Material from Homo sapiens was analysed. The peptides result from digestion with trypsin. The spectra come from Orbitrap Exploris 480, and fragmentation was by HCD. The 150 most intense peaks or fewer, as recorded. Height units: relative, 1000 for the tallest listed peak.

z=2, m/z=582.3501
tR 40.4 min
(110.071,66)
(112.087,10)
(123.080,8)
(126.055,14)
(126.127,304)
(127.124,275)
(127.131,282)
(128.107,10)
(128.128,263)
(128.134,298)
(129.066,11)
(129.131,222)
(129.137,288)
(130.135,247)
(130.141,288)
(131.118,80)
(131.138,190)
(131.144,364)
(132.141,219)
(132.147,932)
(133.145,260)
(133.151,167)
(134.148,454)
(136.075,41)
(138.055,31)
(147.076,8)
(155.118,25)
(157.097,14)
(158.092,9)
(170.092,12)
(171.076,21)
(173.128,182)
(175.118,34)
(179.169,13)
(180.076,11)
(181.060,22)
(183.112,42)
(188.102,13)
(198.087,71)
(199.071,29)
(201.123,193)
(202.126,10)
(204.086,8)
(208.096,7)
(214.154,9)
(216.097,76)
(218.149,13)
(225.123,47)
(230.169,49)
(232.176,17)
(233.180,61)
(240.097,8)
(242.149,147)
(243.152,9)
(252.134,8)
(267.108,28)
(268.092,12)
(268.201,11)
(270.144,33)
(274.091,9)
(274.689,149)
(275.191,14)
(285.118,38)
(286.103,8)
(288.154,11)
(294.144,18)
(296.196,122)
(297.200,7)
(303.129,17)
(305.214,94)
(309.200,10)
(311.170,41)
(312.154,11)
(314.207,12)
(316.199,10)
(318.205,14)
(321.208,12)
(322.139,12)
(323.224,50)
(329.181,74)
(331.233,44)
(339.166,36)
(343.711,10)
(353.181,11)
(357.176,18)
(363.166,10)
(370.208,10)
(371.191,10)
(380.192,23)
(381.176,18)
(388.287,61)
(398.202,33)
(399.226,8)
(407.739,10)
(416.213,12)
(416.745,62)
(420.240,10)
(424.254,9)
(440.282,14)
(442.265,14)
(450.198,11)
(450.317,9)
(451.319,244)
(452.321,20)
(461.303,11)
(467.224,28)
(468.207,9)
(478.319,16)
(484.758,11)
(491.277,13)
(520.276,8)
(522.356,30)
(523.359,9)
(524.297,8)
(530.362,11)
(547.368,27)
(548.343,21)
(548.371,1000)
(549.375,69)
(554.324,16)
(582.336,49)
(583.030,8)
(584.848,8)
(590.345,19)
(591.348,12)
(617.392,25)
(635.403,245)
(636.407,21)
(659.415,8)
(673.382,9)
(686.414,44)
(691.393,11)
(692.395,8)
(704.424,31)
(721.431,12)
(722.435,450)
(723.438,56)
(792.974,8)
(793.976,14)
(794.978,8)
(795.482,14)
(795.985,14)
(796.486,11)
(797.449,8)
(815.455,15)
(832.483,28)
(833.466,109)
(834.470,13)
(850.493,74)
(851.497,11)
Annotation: tag reporter at 126.13; tag reporter at 127.12; tag reporter at 127.13; tag reporter at 128.13; tag reporter at 128.13; tag reporter at 129.13; tag reporter at 129.14; tag reporter at 130.14; tag reporter at 130.14; tag reporter at 131.14; tag reporter at 131.14; tag reporter at 132.14; tag reporter at 132.15; tag reporter at 133.15; tag reporter at 133.15; tag reporter at 134.15; a2 at 173.13; b2-H2O at 183.11; internal-QS-CO at 188.10; internal-QS-H2O at 198.09; b2 at 201.12; b2 iso1 at 202.13; internal-IQ-CO at 214.15; internal-QS at 216.10; internal-IQ at 242.15; internal-IQ iso1 at 243.15; internal-QSS-H2O at 285.12; b3-H2O at 296.20; b3-H2O iso1 at 297.20; internal-QSS at 303.13; intact tag at 305.21; internal-SIQ-H2O at 311.17; b3 at 314.21; internal-SIQ at 329.18; internal-SIQS at 416.21; y5-H2O²⁺ at 416.75; b4-H2O at 424.25; b4 at 442.27; y1 at 451.32; y1 iso1 at 452.32; y2-H2O at 530.36; y2 at 548.37; y2 iso1 at 549.38; y3-H2O at 617.39; y3 at 635.40; y3 iso1 at 636.41; y4-H2O at 704.42; y4 at 722.44; y4 iso1 at 723.44; y5-H2O at 832.48; y5-NH3 at 833.47; y5-NH3 iso1 at 834.47; y5 at 850.49; y5 iso1 at 851.50
Sequence: LSIQSSPK[+304.2071] (prob. 99%)
Mods: a TMTpro tag on K8
Chemical formula: C45[13C]7H91N11[15N]2O16
Protein match: Coagulation factor XIII A chain (F13A1, P00488)
Taxon: Homo sapiens
Neutral mass: 1162.686 Da
Order not fixed by the main ion series: L1-S2